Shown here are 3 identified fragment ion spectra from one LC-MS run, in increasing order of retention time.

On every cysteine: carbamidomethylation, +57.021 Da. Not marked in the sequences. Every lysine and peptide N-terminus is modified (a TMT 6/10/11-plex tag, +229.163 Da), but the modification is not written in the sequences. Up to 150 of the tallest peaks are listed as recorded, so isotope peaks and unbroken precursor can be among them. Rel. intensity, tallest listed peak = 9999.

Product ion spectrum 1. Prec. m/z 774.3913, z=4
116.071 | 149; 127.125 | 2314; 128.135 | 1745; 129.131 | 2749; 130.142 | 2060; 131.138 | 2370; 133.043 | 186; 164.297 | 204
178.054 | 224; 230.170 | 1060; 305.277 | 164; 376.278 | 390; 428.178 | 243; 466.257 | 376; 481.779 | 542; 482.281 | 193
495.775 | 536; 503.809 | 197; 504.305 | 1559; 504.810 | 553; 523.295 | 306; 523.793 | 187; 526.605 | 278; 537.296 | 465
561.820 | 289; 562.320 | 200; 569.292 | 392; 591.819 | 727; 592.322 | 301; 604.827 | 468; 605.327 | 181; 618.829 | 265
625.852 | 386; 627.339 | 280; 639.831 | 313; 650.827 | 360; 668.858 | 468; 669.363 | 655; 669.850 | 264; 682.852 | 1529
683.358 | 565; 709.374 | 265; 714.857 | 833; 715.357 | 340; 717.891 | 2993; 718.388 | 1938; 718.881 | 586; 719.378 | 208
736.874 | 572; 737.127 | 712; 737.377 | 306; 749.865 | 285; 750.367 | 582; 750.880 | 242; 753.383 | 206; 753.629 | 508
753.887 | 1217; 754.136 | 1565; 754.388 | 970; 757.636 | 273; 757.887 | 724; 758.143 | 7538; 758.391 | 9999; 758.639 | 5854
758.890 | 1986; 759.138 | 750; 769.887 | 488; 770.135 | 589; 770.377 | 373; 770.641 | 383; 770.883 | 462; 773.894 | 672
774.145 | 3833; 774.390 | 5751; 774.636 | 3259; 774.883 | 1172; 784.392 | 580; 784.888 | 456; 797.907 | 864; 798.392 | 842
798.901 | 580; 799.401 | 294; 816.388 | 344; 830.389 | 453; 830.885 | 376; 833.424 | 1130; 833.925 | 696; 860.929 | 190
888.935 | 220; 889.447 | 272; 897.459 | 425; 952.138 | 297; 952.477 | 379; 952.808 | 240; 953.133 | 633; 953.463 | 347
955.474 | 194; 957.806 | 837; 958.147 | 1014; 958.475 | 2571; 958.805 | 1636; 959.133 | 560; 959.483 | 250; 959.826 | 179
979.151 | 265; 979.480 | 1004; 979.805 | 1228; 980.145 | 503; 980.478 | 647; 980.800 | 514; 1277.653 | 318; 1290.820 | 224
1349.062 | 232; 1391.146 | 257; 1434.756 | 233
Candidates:
  KENCM[+15.9949]YQACPSQDCNKK at M+1 - firm
Formula: C117[13C]16H217N31[15N]4O40S4; Matched intensity: 52%
Fragment matches: 127.125 = reporter, 128.135 = reporter, 129.131 = reporter, 130.142 = reporter, 131.138 = reporter, 133.043 = imm. C(cam), 230.170 = whole tag, 376.278 = y1, 428.178 = PSQD internal, 495.775 = b4 2+, 504.305 = y4 2+, 504.810 = y4 2+ isotope, 561.820 = y5 2+, 562.320 = y5 2+ isotope, 569.292 = b5 2+, 625.852 = y6 2+, 650.827 = b6 2+, 669.363 = y7 2+, 709.374 = y8-NH3 2+, 714.857 = b7 2+, 715.357 = b7 2+ isotope, 717.891 = y8 2+, 718.388 = y8 2+ isotope, 750.367 = b8 2+, 758.143 = parent-CH4SO 4+, 758.391 = parent-CH4SO 4+ isotope, 758.639 = parent-CH4SO 4+ 2nd isotope, 758.890 = parent-CH4SO 4+ 3rd isotope, 769.887 = parent-NH3 4+, 770.135 = parent-NH3 4+ isotope, 797.907 = y9 2+, 830.389 = b9 2+, 830.885 = b9 2+ isotope, 833.424 = y10 2+, 833.925 = y10 2+ isotope, 888.935 = y11-NH3 2+, 897.459 = y11 2+, 1434.756 = y8

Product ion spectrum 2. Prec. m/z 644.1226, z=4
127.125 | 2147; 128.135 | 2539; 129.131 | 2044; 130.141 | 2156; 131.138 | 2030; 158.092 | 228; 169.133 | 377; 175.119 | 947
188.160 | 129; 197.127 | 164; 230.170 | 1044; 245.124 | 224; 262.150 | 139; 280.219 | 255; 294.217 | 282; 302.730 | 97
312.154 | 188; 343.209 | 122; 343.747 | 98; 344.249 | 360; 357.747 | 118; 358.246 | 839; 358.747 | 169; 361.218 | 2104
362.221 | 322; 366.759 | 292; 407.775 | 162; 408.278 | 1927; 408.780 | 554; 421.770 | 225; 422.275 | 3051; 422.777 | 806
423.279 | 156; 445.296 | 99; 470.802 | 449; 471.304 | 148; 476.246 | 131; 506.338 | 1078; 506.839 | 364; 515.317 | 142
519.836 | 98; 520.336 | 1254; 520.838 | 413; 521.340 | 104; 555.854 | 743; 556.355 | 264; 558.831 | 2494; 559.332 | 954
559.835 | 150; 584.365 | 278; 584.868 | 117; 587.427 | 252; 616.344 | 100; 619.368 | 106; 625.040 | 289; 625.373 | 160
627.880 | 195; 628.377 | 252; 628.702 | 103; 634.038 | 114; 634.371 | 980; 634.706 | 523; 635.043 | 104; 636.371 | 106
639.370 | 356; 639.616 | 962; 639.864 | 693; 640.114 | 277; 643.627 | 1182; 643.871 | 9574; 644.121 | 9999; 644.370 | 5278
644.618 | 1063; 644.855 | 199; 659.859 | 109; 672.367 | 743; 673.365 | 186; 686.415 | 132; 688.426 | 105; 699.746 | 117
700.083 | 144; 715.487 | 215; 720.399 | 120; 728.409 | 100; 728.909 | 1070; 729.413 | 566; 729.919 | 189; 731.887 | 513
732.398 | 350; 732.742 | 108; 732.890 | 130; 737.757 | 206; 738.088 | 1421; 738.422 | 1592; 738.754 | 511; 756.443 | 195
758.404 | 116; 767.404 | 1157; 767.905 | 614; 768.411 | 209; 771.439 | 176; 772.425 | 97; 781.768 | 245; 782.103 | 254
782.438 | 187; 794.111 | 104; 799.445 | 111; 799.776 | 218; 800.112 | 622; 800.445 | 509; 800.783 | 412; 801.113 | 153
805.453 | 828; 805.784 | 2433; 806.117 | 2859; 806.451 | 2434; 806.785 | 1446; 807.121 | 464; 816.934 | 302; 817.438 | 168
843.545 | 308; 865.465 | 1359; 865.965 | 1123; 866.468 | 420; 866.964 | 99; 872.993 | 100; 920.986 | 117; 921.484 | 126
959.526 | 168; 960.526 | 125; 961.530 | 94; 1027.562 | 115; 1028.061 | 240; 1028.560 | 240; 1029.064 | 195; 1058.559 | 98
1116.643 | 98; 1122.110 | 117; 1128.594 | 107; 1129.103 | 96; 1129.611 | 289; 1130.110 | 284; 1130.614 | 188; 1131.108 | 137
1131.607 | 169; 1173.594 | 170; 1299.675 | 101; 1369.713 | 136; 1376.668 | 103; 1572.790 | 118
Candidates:
  KQQPVAGSSDSKPVDVSR at M+1 - firm
Formula: C102[13C]12H193N28[15N]3O35; Matched intensity: 74%
Fragment matches: 127.125 = reporter, 128.135 = reporter, 129.131 = reporter, 130.141 = reporter, 131.138 = reporter, 158.092 = y1-NH3, 169.133 = PV-CO internal, 175.119 = y1, 197.127 = PV internal, 230.170 = whole tag, 245.124 = y2-NH3, 262.150 = y2, 294.217 = b1 2+, 312.154 = PVD internal, 343.209 = y3-H2O, 358.246 = b2 2+, 358.747 = b2 2+ isotope, 361.218 = y3, 362.221 = y3 isotope, 422.275 = b3 2+, 422.777 = b3 2+ isotope, 423.279 = b3 2+ 2nd isotope, 445.296 = SK internal, 470.802 = b4 2+, 471.304 = b4 2+ isotope, 476.246 = y4, 515.317 = y7 2+, 520.336 = b5 2+, 520.838 = b5 2+ isotope, 521.340 = b5 2+ 2nd isotope, 555.854 = b6 2+, 556.355 = b6 2+ isotope, 558.831 = y8 2+, 559.332 = y8 2+ isotope, 559.835 = y8 2+ 2nd isotope, 584.365 = b7 2+, 584.868 = b7 2+ isotope, 587.427 = b1, 616.344 = y9 2+, 619.368 = b8-NH3 2+, 627.880 = b8 2+, 628.377 = b8 2+ isotope, 634.371 = b12 3+, 634.706 = b12 3+ isotope, 635.043 = b12 3+ 2nd isotope, 639.370 = parent-H2O 4+, 639.616 = parent-NH3 4+, 639.864 = parent-NH3 4+ isotope, 640.114 = parent-NH3 4+ 2nd isotope, 643.871 = parent 4+, 644.121 = parent 4+ isotope, 644.370 = parent 4+ 2nd isotope, 644.618 = parent 4+ 3rd isotope, 659.859 = y10 2+, 672.367 = y6, 673.365 = y6 isotope, 699.746 = b14 3+, 700.083 = b14 3+ isotope, 715.487 = b2, 720.399 = b10-NH3 2+, 728.909 = b10 2+, 729.413 = b10 2+ isotope, 729.919 = b10 2+ 2nd isotope, 731.887 = y12 2+, 738.088 = b15 3+, 738.422 = b15 3+ isotope, 738.754 = b15 3+ 2nd isotope, 758.404 = y13-H2O 2+, 767.404 = y13 2+, 767.905 = y13 2+ isotope, 768.411 = y13 2+ 2nd isotope, 772.425 = b11 2+, 816.934 = y14 2+, 817.438 = y14 2+ isotope, 843.545 = b3, 865.465 = y15 2+, 865.965 = y15 2+ isotope, 866.468 = y15 2+ 2nd isotope, 866.964 = y15 2+ 3rd isotope, 920.986 = y16-NH3 2+, 921.484 = y16-NH3 2+ isotope

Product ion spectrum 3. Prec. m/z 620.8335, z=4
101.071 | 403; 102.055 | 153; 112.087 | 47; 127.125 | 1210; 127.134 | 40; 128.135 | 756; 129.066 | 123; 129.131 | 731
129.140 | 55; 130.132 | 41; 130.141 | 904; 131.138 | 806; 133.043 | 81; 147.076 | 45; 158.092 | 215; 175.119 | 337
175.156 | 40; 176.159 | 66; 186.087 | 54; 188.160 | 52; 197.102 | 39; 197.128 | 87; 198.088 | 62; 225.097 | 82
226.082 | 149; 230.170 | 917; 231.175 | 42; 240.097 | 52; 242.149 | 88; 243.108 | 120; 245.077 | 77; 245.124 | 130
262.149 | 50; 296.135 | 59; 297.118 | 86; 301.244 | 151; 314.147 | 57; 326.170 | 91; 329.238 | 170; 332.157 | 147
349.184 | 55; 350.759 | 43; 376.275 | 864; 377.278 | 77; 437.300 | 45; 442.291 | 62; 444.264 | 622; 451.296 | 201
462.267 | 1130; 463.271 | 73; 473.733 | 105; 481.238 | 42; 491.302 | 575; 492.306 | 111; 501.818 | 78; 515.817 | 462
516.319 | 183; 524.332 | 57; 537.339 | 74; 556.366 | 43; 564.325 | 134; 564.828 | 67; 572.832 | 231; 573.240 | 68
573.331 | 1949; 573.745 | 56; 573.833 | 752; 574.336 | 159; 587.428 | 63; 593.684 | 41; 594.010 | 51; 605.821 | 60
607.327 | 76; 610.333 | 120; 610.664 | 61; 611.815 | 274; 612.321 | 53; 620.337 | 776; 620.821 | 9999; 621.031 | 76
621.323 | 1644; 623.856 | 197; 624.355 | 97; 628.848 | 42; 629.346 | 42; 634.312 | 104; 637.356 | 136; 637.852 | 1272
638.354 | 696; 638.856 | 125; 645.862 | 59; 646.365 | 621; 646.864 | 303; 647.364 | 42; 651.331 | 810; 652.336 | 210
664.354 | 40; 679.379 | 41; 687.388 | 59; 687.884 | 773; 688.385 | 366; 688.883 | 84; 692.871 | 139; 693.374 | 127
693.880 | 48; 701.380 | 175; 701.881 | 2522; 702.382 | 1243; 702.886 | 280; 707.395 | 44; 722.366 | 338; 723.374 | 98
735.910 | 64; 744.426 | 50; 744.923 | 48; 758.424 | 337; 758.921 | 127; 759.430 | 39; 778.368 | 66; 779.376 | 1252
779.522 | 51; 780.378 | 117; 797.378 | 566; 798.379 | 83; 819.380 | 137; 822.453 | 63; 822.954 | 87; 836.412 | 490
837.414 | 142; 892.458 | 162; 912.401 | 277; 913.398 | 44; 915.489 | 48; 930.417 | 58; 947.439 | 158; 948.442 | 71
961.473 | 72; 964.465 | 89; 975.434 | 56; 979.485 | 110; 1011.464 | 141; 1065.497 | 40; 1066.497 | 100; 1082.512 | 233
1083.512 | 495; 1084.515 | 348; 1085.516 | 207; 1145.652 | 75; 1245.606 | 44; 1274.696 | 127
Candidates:
  KLGGSEDEQIQNACDK at M+1 - firm
Formula: C95[13C]12H178N25[15N]3O36S; Matched intensity: 47%
Fragment matches: 101.071 = imm. Q, 102.055 = imm. E, 127.125 = reporter, 127.134 = reporter, 128.135 = reporter, 129.131 = reporter, 129.140 = reporter, 130.132 = reporter, 130.141 = reporter, 131.138 = reporter, 133.043 = imm. C(cam), 158.092 = NA-CO internal, 186.087 = NA internal, 230.170 = whole tag, 231.175 = whole tag isotope, 242.149 = QI internal, 243.108 = QN internal, 245.077 = ED internal, 314.147 = QNA internal, 326.170 = y3 2+, 350.759 = b2 2+, 376.275 = y1, 377.278 = y1 isotope, 442.291 = b5-H2O 2+, 451.296 = b5 2+, 473.733 = y6-H2O 2+, 491.302 = y2, 492.306 = y2 isotope, 515.817 = b6 2+, 516.319 = b6 2+ isotope, 564.325 = b7-H2O 2+, 564.828 = b7-H2O 2+ isotope, 573.331 = b7 2+, 573.833 = b7 2+ isotope, 574.336 = b7 2+ 2nd isotope, 587.428 = b1, 628.848 = b8-H2O 2+, 629.346 = b8-H2O 2+ isotope, 634.312 = y3-NH3, 637.852 = b8 2+, 638.354 = b8 2+ isotope, 638.856 = b8 2+ 2nd isotope, 651.331 = y3, 652.336 = y3 isotope, 692.871 = b9-H2O 2+, 693.374 = b9-H2O 2+ isotope, 693.880 = b9-H2O 2+ 2nd isotope, 701.881 = b9 2+, 702.382 = b9 2+ isotope, 702.886 = b9 2+ 2nd isotope, 722.366 = y4, 723.374 = y4 isotope, 758.424 = b10 2+, 758.921 = b10 2+ isotope, 759.430 = b10 2+ 2nd isotope, 819.380 = y5-NH3, 822.453 = b11 2+, 822.954 = b11 2+ isotope, 836.412 = y5, 837.414 = y5 isotope, 947.439 = y6-NH3, 948.442 = y6-NH3 isotope, 964.465 = y6, 1145.652 = b7, 1274.696 = b8

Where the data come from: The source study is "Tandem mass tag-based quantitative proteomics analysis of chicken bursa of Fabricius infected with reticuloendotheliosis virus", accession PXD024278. Taxonomy: Gallus gallus. Sample details: strain: specific-pathogen-free chicken; material: bursa of Fabricius; fraction: 5. For digestion, trypsin was used. Peptides were fragmented with HCD and the spectra were recorded on Q Exactive Plus.